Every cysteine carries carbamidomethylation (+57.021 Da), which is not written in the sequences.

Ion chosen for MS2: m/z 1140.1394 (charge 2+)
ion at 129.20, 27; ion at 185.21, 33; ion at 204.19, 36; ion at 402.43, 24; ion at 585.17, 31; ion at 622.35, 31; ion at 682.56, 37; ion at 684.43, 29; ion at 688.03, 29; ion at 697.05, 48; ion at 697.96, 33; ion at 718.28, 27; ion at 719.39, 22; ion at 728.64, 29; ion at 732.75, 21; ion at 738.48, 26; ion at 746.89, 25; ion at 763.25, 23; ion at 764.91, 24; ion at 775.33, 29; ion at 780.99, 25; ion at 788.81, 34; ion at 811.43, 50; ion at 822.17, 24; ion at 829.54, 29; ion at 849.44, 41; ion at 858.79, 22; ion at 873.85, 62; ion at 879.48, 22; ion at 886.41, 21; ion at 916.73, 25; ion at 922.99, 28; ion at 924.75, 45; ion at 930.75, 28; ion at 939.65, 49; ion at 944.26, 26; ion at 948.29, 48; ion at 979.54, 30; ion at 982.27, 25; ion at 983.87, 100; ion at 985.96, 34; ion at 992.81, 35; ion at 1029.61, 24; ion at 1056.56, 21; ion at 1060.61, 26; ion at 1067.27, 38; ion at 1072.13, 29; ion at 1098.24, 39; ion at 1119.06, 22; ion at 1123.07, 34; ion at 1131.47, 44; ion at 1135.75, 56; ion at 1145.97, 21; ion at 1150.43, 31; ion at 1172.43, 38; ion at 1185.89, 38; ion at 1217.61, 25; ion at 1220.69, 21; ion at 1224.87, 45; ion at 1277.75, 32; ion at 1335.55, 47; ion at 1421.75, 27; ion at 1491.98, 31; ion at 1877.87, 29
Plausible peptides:
- ALEAPIRQIASNAGVEGSIVVGK (prob. 0.99)
Calculated mass: 2278.2645 Da | Precursor error: -0.1 ppm | Matched intensity: 26% | Backbone bonds with an ion: 11 of 22 | Precursor neutral mass: 2278.264 Da | Order taken from the database: A1-L2, P5-R7, A10-G14, E16-I19
Marked peaks: y1-H2O = 129.20, b2 = 185.21, y2 = 204.19, y4 = 402.43, b14^2+ = 697.05, y16^2+ = 764.91, y8 = 788.81, b8 = 879.48, y19^2+ = 948.29, y20^2+ = 983.87, b9 = 992.81, b22^2+ = 1067.27, precursor-H2O^2+ = 1131.47, b15 = 1491.98

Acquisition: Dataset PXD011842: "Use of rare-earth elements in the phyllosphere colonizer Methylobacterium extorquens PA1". Sample from Methylorubrum extorquens PA1. The sample: strain: PA1; material: bacterial cells. Enzyme used for proteolysis: trypsin. Fragment spectra were generated by HCD and measured on Orbitrap Fusion. Low-resolution MS/MS; allow 0.5 m/z on fragment masses.